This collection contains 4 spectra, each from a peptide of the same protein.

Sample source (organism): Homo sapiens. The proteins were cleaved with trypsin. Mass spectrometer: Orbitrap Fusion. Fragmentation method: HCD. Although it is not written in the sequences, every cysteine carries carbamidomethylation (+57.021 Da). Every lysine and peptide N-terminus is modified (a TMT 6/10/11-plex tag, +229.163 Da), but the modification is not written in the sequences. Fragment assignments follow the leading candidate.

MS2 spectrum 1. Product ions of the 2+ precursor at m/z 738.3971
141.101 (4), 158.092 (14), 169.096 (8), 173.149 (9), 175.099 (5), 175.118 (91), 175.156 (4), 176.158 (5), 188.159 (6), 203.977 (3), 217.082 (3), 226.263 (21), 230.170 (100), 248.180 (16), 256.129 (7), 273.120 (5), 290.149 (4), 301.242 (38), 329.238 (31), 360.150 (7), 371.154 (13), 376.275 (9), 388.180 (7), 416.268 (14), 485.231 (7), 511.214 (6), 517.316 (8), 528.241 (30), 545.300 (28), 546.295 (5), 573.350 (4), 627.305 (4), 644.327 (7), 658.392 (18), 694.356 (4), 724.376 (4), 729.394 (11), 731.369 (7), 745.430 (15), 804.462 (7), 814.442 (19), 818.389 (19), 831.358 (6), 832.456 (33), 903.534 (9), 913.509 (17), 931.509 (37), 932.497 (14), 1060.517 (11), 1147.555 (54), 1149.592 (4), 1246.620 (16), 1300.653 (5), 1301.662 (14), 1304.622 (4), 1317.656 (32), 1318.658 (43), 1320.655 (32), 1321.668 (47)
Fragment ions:
175.118  y1
290.149  y2
644.327  y6
731.369  y7
818.389  y8
1060.517  y10
1147.555  y11
329.238  b1
416.268  b2
545.300  b3
658.392  b4
745.430  b5
832.456  b6
931.509  b7
1301.662  b11
158.092  y1-NH3
273.120  y2-NH3
360.150  y3-NH3
528.241  y5-NH3
627.305  y6-NH3
814.442  b6-H2O
913.509  b7-H2O
301.242  a1
517.316  a3
804.462  a6
903.534  a7
729.394  prec-H2O^2+
141.101  internal PA-CO
169.096  internal PA
217.082  internal SE
256.129  internal PAS
371.154  internal PASD
230.170  whole tag
Proposed peptide: VSEISSVPASDR
Conf.: high, 99%

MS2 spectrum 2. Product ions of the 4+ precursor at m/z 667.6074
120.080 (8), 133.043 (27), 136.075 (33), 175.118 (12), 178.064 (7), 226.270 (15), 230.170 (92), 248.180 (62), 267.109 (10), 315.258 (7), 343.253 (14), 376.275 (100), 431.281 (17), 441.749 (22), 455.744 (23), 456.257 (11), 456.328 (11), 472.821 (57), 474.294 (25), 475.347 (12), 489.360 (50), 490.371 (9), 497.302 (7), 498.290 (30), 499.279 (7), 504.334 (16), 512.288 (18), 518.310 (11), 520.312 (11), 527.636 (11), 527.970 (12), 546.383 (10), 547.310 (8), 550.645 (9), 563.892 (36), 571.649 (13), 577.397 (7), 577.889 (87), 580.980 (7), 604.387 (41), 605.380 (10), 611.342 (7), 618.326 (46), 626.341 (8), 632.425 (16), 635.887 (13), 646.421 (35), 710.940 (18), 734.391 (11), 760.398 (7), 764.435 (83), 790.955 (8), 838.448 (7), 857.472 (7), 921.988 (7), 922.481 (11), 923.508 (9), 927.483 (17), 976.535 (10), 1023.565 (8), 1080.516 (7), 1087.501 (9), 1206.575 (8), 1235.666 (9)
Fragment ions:
376.275  y1
489.360  y2
604.387  y3
927.483  y5
1087.501  y6
343.253  b1
472.821  b4^2+
577.889  b6^2+
646.421  b7^2+
431.281  b7^3+
710.940  b8^2+
474.294  b8^3+
790.955  b9^2+
527.636  b9^3+
580.980  b10^3+
315.258  a1
267.109  internal HE
133.043  imm. C(cam)
136.075  imm. Y
230.170  whole tag
527.970  b9^3+ iso1
Proposed peptide: LIMKPIHECCYCDIK
Conf.: high, 99%

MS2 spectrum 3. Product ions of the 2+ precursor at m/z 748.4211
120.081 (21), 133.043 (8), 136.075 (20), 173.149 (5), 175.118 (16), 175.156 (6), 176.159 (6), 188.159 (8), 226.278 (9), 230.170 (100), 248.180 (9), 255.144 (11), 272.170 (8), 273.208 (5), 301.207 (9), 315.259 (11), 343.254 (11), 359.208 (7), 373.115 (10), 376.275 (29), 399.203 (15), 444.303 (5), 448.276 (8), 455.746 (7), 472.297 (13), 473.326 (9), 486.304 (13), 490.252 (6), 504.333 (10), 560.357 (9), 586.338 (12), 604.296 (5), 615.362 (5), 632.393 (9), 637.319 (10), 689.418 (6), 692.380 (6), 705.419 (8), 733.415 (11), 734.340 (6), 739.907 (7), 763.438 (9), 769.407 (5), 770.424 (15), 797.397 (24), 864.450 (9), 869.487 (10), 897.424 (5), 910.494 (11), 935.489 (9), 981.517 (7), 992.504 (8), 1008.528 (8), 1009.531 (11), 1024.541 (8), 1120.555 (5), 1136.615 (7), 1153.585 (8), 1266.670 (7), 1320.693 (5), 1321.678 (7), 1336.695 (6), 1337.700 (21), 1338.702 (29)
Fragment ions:
376.275  y1
504.333  y2
632.393  y3
763.438  y4
910.494  y5
455.746  y5^2+
1024.541  y6
1153.585  y7
343.254  b1
472.297  b2
586.338  b3
733.415  b4
864.450  b5
992.504  b6
1120.555  b7
615.362  y3-NH3
315.259  a1
444.303  a2
739.907  prec-NH3^2+
120.081  imm. F
230.170  whole tag
Proposed peptide: LENFMQQK
Conf.: high, 99%

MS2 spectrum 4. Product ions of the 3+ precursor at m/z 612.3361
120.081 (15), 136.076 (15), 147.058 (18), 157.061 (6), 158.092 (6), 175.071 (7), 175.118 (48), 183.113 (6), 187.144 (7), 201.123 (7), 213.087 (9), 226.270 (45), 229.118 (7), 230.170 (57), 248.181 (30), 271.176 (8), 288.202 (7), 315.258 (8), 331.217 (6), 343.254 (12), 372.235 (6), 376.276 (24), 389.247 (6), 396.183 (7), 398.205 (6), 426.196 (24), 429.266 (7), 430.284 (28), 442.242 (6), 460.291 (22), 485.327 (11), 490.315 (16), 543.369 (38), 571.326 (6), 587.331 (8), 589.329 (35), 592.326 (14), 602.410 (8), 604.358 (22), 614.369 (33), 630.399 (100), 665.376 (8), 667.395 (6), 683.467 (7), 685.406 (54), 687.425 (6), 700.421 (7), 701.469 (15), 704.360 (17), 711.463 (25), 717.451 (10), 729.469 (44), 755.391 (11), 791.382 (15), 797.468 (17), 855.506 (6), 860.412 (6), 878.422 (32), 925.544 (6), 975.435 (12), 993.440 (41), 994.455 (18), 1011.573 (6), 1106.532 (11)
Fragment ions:
175.118  y1
288.202  y2
389.247  y3
460.291  y4
589.329  y5
704.360  y6
791.382  y7
878.422  y8
993.440  y9
1106.532  y10
343.254  b1
430.284  b2
543.369  b3
630.399  b4
729.469  b5
158.092  y1-NH3
271.176  y2-NH3
571.326  y5-H2O
860.412  y8-H2O
975.435  y9-H2O
711.463  b5-H2O
315.258  a1
602.410  a4
701.469  a5
157.061  internal SS-H2O
175.071  internal SS
183.113  internal SI-H2O
201.123  internal SI
229.118  internal ID
230.170  whole tag
Proposed peptide: LSISVIDSSDEATIR
Conf.: high, 99%

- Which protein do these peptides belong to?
  Sacsin (SACS, Q9NZJ4).